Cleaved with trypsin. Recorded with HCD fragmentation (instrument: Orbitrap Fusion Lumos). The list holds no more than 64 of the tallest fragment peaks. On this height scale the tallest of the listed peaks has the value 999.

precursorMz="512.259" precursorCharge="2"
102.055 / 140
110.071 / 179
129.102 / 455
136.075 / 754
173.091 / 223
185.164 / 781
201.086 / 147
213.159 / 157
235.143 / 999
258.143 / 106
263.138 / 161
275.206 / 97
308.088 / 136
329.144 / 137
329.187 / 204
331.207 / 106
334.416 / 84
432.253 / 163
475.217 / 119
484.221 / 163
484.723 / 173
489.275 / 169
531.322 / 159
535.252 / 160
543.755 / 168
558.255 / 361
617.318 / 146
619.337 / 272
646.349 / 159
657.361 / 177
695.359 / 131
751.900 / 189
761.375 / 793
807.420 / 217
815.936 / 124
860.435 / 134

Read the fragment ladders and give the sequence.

Precursor m/z 512.259 at 2+ works out to 1022.503 Da neutral mass.

The y series goes from the C-terminus, and its starting value is water plus a proton (19.018):
y 331.207: +312.189 = possibly R + R
y 432.253: +101.046 = T
y 531.322: +99.069 = V
y 646.349: +115.027 = D
y 761.375: +115.026 = D
y 860.435: +99.060 = V
What remains between the final y ion and the whole peptide (MH+)? 163.08 = Y

What the steps support is YVDDVT[312.189]; they leave the rest open.

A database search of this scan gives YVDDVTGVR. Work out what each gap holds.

GVR accounts for the 312.189 gap (calc. 312.191).
The peptide's calculated mass is 1022.503 Da.

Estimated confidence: confident, 99%
Peaks accounted for: 136.08: imm(Y), 235.14: a2, 258.14: VTG internal, 263.14: b2, 331.21: y3, 432.25: y4, 531.32: y5, 646.35: y6, 761.38: y7, 860.44: y8